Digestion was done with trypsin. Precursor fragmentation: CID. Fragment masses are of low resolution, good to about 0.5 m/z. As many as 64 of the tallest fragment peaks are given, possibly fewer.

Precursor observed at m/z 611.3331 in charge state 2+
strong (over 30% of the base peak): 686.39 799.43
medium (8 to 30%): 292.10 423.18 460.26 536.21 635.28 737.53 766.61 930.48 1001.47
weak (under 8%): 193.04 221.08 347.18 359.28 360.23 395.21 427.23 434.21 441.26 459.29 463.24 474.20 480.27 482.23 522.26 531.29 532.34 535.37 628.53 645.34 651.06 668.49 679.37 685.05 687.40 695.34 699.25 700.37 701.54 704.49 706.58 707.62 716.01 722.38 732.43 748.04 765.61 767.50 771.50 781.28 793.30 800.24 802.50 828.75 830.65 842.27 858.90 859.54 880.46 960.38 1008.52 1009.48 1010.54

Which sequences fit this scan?
GYAMIVPTLEK
How sure: confident
Could also be: none close

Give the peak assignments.
193.04 (a2) | 221.08 (b2) | 292.10 (b3) | 395.21 (a4) | 423.18 (b4) | 536.21 (b5) | 635.28 (b6) | 686.39 (y6) | 687.40 (y6 M+1) | 732.43 (b7) | 799.43 (y7) | 800.24 (y7 M+1) | 930.48 (y8) | 1001.47 (y9)

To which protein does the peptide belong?
D-amino acid dehydrogenase (dadA, Q6MQY0, Bdellovibrio bacteriovorus), residues 275 to 285.

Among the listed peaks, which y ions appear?
y6, y7, y8 and y9.